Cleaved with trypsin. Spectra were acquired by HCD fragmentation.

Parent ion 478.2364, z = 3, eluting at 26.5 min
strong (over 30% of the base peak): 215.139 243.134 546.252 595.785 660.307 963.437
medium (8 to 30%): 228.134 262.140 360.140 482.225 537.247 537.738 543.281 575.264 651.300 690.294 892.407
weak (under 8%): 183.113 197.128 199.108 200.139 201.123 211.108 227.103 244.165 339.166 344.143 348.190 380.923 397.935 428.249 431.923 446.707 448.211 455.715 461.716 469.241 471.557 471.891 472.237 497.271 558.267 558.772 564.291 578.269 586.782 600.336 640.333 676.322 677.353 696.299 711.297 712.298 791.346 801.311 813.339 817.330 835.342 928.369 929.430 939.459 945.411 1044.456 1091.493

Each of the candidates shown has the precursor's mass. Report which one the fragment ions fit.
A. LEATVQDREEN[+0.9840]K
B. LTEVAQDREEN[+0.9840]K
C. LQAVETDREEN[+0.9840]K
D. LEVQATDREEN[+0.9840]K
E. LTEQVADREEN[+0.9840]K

The peptide is LEVQATDREEN[+0.9840]K (D). Per candidate, the matched b and y ions number 6 for A, 5 for B, 6 for C, 12 for D and 6 for E.

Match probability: 99%
Fragment annotation:
m/z 200.139: int VQ-CO
m/z 215.139: a2
m/z 228.134: int VQ
m/z 243.134: b2
m/z 262.140: y2
m/z 446.707: y7^2+
m/z 472.237: precursor-H2O^3+
m/z 482.225: y8^2+
m/z 537.247: y9-H2O^2+
m/z 537.738: y9-NH3^2+
m/z 546.252: y9^2+
m/z 586.782: y10-H2O^2+
m/z 595.785: y10^2+
m/z 651.300: y11-H2O^2+
m/z 660.307: y11^2+
m/z 676.322: y5
m/z 791.346: y6
m/z 892.407: y7
m/z 963.437: y8
m/z 1091.493: y9